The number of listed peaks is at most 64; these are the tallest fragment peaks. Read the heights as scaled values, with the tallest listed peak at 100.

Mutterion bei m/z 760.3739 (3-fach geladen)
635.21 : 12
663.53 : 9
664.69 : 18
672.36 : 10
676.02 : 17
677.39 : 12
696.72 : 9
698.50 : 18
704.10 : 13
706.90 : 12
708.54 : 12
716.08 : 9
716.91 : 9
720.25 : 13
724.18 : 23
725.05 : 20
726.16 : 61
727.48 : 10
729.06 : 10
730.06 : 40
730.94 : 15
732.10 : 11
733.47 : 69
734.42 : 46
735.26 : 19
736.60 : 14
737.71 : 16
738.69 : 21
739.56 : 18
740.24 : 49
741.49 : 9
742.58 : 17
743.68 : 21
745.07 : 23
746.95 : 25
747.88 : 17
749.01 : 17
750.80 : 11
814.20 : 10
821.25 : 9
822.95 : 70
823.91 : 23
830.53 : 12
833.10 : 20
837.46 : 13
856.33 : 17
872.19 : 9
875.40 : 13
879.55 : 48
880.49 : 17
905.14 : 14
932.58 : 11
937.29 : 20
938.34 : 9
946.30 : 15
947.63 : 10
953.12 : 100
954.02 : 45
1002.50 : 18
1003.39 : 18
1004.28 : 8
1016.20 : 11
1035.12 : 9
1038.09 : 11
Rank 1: FGAVFLWDTGSSVGEITGH[+57.0215]NK [speculative, 25%]; or FGAVFLWDTGSSVGE[+57.0215]ITGHNK [speculative, 5%]
Localization is not certain.
Measured neutral mass: 2278.100 Da
Assigned peaks for the leading candidate: y6 = 726.16, y13(2+) = 672.36, y14(2+) = 730.06, y15(2+) = 822.95, y16(2+) = 879.55, y17(2+) = 953.12, y18(2+) = 1002.50, y19(2+) = 1038.09

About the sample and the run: The peptides come from proteins digested with trypsin. The data were collected using CID fragmentation. Fragments were measured at unit resolution, so match them within 0.5 m/z.